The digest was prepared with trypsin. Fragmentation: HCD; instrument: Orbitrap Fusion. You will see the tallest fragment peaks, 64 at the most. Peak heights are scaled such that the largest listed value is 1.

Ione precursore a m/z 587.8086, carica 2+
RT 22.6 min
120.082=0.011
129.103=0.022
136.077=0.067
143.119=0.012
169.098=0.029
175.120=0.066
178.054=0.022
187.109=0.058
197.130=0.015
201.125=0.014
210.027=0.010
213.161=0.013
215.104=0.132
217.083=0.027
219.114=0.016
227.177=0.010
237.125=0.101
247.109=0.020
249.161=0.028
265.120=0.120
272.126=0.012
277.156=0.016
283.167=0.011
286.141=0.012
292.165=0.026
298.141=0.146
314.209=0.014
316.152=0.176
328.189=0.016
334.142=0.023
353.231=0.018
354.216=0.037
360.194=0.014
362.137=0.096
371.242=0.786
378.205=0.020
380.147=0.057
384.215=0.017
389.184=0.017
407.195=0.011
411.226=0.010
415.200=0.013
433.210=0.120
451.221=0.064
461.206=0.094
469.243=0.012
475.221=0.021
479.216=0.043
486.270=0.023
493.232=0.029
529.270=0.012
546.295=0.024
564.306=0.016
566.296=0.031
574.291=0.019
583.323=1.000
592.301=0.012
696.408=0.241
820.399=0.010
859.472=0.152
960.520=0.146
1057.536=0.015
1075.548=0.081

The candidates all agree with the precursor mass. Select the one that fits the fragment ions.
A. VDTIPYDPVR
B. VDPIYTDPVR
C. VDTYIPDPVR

Candidate C. Series b and y, matched ions: 8 for A, 6 for B and 13 for C.

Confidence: firm
Peak labels:
- y1, 175.120
- y3, 371.242
- y4, 486.270
- y5, 583.323
- y5^2, 292.165
- y6, 696.408
- y7, 859.472
- y8, 960.520
- y9, 1075.548
- b2, 215.104
- b3, 316.152
- b4, 479.216
- b5, 592.301
- y3-H2O, 353.231
- y3-NH3, 354.216
- y4-NH3, 469.243
- y5-NH3, 566.296
- y9-H2O, 1057.536
- y9-H2O^2, 529.270
- b3-H2O, 298.141
- b4-H2O, 461.206
- b5-H2O, 574.291
- a2, 187.109
- a4, 451.221
- a5, 564.306
- internal-PV, 197.130
- internal-DT, 217.083
- internal-TY-CO, 237.125
- internal-TY-H2O, 247.109
- internal-YI-CO, 249.161
- internal-TY, 265.120
- internal-YI, 277.156
- internal-TYI-H2O, 360.194
- internal-DTY-H2O, 362.137
- internal-TYI, 378.205
- internal-DTY, 380.147
- internal-DTYI, 493.232
- imm Y, 136.077